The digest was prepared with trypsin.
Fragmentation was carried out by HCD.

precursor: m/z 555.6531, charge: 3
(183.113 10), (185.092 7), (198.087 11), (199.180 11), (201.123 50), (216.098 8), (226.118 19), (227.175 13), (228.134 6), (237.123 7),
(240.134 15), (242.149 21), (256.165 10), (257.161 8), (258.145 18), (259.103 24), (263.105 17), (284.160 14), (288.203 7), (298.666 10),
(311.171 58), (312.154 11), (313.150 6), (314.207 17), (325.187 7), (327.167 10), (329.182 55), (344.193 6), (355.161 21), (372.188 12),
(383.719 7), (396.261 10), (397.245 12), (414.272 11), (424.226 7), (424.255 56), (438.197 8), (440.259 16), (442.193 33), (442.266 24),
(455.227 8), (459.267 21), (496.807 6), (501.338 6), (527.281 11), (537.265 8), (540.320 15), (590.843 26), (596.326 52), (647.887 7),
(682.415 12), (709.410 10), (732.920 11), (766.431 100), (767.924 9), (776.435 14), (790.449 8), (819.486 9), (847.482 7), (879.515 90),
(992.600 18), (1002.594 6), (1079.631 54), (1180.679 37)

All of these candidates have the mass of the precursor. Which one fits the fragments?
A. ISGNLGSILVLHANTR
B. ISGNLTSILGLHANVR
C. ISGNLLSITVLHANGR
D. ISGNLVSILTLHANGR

Option B. Ion matches (b and y): 7 for A, 19 for B, 9 for C and 7 for D.

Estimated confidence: very strong, 99%
Fragment assignments: 183.113: b2-H2O | 199.180: internal IL-CO | 201.123: b2 | 227.175: internal IL | 228.134: internal NL | 240.134: b3-H2O | 257.161: y2-NH3 | 258.145: b3 | 259.103: internal SGN | 298.666: y5++ | 311.171: internal NLT-H2O | 314.207: internal SIL | 329.182: internal NLT | 344.193: a4 | 355.161: b4-NH3 | 372.188: b4 | 383.719: y7++ | 440.259: y8++ | 459.267: y4 | 496.807: y9++ | 540.320: y10++ | 590.843: y11++ | 596.326: y5 | 709.410: y6 | 732.920: y14++ | 766.431: y7 | 767.924: y15-NH3++ | 776.435: y15++ | 879.515: y8 | 992.600: y9 | 1079.631: y10 | 1180.679: y11